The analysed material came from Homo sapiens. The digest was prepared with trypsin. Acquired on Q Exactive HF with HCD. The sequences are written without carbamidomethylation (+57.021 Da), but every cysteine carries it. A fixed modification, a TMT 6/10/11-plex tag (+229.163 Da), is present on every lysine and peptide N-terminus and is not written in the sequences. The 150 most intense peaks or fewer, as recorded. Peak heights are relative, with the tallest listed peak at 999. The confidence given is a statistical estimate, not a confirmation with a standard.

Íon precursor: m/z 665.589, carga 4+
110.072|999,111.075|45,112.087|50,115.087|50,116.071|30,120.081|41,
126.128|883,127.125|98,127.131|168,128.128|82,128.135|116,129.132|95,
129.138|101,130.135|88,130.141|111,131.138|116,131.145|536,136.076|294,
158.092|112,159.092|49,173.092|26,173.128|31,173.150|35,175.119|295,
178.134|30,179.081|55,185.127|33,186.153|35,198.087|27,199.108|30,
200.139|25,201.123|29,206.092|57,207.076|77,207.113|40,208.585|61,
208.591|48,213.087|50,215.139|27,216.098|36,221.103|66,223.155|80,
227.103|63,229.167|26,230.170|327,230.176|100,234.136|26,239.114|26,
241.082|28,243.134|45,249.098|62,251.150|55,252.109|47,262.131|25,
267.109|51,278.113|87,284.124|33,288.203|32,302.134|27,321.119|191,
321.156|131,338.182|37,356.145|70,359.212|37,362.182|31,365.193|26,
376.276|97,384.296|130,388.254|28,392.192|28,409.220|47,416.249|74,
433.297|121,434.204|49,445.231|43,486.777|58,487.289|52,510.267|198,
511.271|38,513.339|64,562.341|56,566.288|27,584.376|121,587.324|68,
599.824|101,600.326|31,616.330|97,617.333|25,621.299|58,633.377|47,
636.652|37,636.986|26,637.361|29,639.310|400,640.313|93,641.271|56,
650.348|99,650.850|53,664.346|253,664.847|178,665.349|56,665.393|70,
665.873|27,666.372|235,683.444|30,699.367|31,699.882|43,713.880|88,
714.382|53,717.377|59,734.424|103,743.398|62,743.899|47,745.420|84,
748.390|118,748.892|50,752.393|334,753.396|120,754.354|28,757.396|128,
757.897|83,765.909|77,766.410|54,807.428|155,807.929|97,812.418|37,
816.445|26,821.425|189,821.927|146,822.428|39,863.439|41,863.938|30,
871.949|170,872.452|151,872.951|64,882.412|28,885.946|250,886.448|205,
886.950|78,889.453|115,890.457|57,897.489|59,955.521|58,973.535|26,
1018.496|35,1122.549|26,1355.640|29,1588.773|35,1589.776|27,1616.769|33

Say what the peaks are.
175.119 -> y(1) +R; 338.182 -> y(2) +Y; 409.220 -> y(3) +A; 510.267 -> y(4) +T; 639.310 -> y(5) +E; 752.393 -> y(6) +I; 889.453 -> y(7) +H; 445.231 -> y(7)²⁺; 1018.496 -> y(8) +E; 1122.549 -> y(19)²⁺; 416.249 -> b(1) +W; 487.289 -> b(2) +A; 616.330 -> b(3) +E; 717.377 -> b(4) +T; 816.445 -> b(5) +V; 486.777 -> b(6)²⁺ +R; 599.824 -> b(8)²⁺ +PE; 713.880 -> b(10)²⁺ +EV; 757.396 -> b(11)²⁺ +S; 821.425 -> b(12)²⁺ +Q; 885.946 -> b(13)²⁺ +E; 636.652 -> b(14)³⁺ +H; 158.092 -> y(1)-NH3; 321.156 -> y(2)-NH3; 392.192 -> y(3)-NH3; 621.299 -> y(5)-H2O; 699.367 -> b(4)-H2O; 955.521 -> b(6)-NH3; 748.390 -> b(11)-H2O²⁺; 812.418 -> b(12)-H2O²⁺; 388.254 -> a(1); 173.092 -> int(TA); 173.128 -> int(TV-CO); 198.087 -> int(SQ-H2O); 199.108 -> int(PE-CO); 201.123 -> int(TV); 215.139 -> int(IE-CO); 216.098 -> int(SQ); 223.155 -> int(HI-CO); 227.103 -> int(PE); 239.114 -> int(EH-CO); 243.134 -> int(IE); 249.098 -> int(EH-H2O); 251.150 -> int(HI); 267.109 -> int(EH); 284.124 -> int(AET-H2O); 302.134 -> int(AET); 356.145 -> int(PEE); 110.072 -> immonium H; 112.087 -> immonium R-NH3; 136.076 -> immonium Y; 159.092 -> immonium W; 230.170 -> intact tag; 126.128 -> reporter; 127.125 -> reporter; 127.131 -> reporter; 128.128 -> reporter; 128.135 -> reporter; 129.132 -> reporter; 129.138 -> reporter; 130.135 -> reporter; 130.141 -> reporter; 131.138 -> reporter; 131.145 -> reporter; 111.075 -> immonium H iso1; 511.271 -> y(4) iso1; 600.326 -> b(8)²⁺ iso1; 617.333 -> b(3) iso1; 636.986 -> b(14)³⁺ iso1; 640.313 -> y(5) iso1; 714.382 -> b(10)²⁺ iso1; 748.892 -> b(11)-H2O²⁺ iso1; 753.396 -> y(6) iso1; 757.897 -> b(11)²⁺ iso1; 821.927 -> b(12)²⁺ iso1; 822.428 -> b(12)²⁺ iso2; 886.448 -> b(13)²⁺ iso1; 886.950 -> b(13)²⁺ iso2; 890.457 -> y(7) iso1

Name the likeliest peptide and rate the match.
{"WAETVRPEEVSQEHIETAYR": "confident, 99%"}

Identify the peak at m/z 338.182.
Peak at m/z 338.182, assigned y(2): the last 2 residues (YR), charge 1+.

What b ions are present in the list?
b1, b2, b3, b4, b5, b6, b8, b10, b11, b12, b13 and b14.

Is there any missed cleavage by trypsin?
Zero.